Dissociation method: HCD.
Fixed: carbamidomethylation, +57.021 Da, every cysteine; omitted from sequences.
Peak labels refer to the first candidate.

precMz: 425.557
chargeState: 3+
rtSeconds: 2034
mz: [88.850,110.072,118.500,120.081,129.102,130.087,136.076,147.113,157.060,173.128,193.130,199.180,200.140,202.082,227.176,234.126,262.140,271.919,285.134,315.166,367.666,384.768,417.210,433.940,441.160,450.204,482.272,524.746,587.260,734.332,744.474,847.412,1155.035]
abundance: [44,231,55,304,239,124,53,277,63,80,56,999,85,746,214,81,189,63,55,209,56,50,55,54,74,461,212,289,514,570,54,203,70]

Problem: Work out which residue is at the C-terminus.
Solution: Lysine, written K.

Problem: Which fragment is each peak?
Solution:
m/z 147.113: y1 +K
m/z 262.140: y2 +D
m/z 450.204: y4 +GM
m/z 587.260: y5 +H
m/z 734.332: y6 +F
m/z 367.666: y6(2+)
m/z 847.412: y7 +L
m/z 524.746: y9(2+) +SN
m/z 227.176: b2 +LL
m/z 129.102: y1-18
m/z 130.087: y1-17
m/z 285.134: y5-18(2+)
m/z 199.180: a2
m/z 202.082: int(SN)
m/z 315.166: int(LSN)
m/z 110.072: immonium H
m/z 120.081: immonium F

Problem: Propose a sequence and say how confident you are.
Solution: LLSNLFHGMDK, 0.99